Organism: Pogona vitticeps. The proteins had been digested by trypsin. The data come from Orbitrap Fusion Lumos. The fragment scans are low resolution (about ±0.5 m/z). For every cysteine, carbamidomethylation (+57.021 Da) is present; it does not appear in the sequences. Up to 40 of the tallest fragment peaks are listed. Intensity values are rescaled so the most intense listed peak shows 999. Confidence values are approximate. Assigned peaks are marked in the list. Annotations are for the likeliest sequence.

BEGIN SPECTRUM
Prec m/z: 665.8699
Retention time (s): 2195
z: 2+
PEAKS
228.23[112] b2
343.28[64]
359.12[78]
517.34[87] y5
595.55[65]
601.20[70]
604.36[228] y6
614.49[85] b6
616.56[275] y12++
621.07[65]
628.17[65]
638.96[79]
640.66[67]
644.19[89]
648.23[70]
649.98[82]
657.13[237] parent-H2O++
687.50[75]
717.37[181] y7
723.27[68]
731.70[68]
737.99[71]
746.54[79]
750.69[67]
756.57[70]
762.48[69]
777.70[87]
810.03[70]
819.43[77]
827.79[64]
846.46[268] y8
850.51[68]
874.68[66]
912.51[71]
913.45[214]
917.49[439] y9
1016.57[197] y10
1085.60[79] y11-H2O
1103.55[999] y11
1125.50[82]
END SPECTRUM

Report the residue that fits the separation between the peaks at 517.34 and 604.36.
Gap of 87.02 observed, consistent with residue mass 87.03 for serine (S).

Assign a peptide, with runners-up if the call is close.
VKSVAEISGPSTR, probability 0.99